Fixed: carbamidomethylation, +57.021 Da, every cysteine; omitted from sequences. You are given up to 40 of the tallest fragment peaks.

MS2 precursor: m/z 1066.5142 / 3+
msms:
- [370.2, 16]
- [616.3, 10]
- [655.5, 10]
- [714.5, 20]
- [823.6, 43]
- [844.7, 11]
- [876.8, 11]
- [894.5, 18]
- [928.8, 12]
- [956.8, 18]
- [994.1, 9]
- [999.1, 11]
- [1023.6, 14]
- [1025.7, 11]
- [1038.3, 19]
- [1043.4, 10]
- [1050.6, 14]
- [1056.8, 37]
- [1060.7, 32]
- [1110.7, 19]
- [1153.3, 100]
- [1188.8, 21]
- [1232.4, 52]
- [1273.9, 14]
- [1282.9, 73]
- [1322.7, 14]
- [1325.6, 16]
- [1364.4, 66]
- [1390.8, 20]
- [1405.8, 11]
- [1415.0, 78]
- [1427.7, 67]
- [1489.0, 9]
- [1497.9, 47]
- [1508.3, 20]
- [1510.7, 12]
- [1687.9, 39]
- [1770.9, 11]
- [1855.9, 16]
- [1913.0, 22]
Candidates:
1) SPGQTYTSAPASHGPAPYPGYSEAPAPASKPR (very strong)
Modifications: none; Elemental formula: C142H209N39O46; Theoretical neutral mass: 3196.5214 Da; Precursor mass error: -0.2 ppm; Matched intensity: 81%; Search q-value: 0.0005; Species: Pogona vitticeps; Observed mass: 3196.521 Da
Fragment matches: 370.2 (b4), 616.3 (b6-H2O), 655.5 (y6), 714.5 (y14++), 823.6 (y8), 844.7 (y16++), 894.5 (y9), 928.8 (y18++), 956.8 (y19++), 1023.6 (y10), 1025.7 (y20++), 1043.4 (b11-H2O), 1060.7 (precursor-H2O+++), 1110.7 (y11), 1153.3 (y23++), 1188.8 (y24++), 1232.4 (y25++), 1282.9 (y26++), 1325.6 (b14-NH3), 1364.4 (y27++), 1390.8 (b29-H2O++), 1405.8 (y28-H2O++), 1415.0 (y28++), 1427.7 (y14), 1510.7 (b16), 1687.9 (y16), 1770.9 (b18), 1855.9 (y18), 1913.0 (y19)

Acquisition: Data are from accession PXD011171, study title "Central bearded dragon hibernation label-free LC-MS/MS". Sample organism: Pogona vitticeps. Tissue homogenized in RIPA buffer with protease inhibitors, trypsin digestion, nanoLC C18 60 min gradient, Orbitrap Fusion Lumos positive DDA, HCD with ion-trap MS2, label-free quantification, Mascot search. Protein digestion was performed with trypsin. Acquisition was done on Orbitrap Fusion Lumos. Fragment tolerance: 0.5 m/z.